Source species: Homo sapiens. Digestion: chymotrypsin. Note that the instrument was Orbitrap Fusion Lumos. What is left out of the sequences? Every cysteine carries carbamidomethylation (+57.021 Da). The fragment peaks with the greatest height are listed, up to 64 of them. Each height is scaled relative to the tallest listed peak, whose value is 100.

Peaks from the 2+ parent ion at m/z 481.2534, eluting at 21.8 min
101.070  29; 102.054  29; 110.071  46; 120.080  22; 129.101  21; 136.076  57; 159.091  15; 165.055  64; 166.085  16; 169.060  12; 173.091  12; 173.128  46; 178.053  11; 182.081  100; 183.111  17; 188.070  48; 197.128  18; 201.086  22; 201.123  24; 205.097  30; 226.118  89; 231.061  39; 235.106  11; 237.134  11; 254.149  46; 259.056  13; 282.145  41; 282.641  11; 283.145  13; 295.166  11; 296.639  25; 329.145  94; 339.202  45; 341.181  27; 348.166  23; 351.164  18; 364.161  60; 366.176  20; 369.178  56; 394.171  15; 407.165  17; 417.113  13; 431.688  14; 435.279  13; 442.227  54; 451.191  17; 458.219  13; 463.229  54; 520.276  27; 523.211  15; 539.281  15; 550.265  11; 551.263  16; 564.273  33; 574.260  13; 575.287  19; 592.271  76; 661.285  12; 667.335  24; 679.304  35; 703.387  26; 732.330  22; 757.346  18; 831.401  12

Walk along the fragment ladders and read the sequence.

In neutral form, the 2+ precursor at m/z 481.2534 has a mass of 960.492 Da.

Starting from water plus a proton (19.018), the y series reads from the C-terminus:
y1 182.081: +163.063 = Y
y2 295.166: +113.085 = L/I
y4 520.276: +225.110 = possibly P + Q (order not shown)
From: last y ion; to: whole peptide (MH+); difference: 441.22 = a stretch of undetermined residues

b series, reading in from the N-terminus, initial value a proton (1.007):
b2 201.086: +200.079 = possibly A + E (order not shown)
b3 329.145: +128.059 = Q
b4 442.227: +113.082 = L/I
b5 539.281: +97.054 = P
b6 667.335: +128.054 = Q
Between the last b ion and the whole peptide (MH+ - H2O): 276.15 = possibly L/I + Y (order not shown)

Result: <gap 200.079>QLPQLY, incomplete where a mass is shown. L is written for L/I.

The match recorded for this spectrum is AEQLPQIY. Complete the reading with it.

- AE: calculated 200.080, observed 200.079
Its calculated mass is 960.492 Da, and the precursor gives 960.492.

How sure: 0.99
Fragment matches:
  182.08 y1
  295.17 y2
  520.28 y4
  201.09 b2
  329.15 b3
  442.23 b4
  539.28 b5
  667.34 b6
  173.09 a2
  339.20 int(QLP)
  101.07 imm(Q)
  102.05 imm(E)
  136.08 imm(Y)